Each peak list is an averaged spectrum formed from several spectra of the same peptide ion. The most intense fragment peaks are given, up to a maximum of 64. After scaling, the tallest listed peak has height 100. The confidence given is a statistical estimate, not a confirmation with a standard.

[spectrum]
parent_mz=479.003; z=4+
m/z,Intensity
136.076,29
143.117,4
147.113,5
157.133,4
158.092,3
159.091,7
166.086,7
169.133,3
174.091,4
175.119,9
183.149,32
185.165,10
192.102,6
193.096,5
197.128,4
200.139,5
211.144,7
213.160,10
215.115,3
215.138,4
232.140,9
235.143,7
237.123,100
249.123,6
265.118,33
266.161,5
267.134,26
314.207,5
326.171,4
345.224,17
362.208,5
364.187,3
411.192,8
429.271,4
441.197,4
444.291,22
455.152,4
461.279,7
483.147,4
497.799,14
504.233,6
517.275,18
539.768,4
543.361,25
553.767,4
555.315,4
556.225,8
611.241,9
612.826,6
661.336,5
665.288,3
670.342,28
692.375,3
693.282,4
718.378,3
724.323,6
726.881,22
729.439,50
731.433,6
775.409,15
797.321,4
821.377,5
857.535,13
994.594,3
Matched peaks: 237.123 a(2), 729.439 y(6), 265.118 b(2), 183.149 int PI-CO, 136.076 Y immonium, 670.342 y(11)^2, 543.361 y(5), 444.291 y(4), 726.881 y(12)^2, 517.275 y(13)^3, 345.224 y(3), 775.409 y(13)^2, 497.799 y(8)^2, 857.535 y(7), 213.160 int VL, 185.165 int VL-CO, 175.119 y(1), 232.140 y(2), 556.225 int PIDDD, 211.144 int PI, 159.091 W immonium, 612.826 y(10)^2, 661.336 y(11)-H2O^2, 266.161 int HK, 555.315 y(9)^2, 483.147 int DDDH, 693.282 int PIDDDH, 326.171 int PID, 429.271 y(7)^2, 197.128 int VP, 441.197 int PIDD, 994.594 y(8), 169.133 int VP-CO, 158.092 y(1)-NH3, 364.187 b(3), 215.115 y(2)-NH3
Candidate peptides:
#1 TYVPIDDDHKWVVLGR (99%)
Explained intensity: 76% | Backbone bonds with an ion: 14 of 15 | Species: Escherichia coli

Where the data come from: Material from Escherichia coli was analysed. Fragmentation by HCD.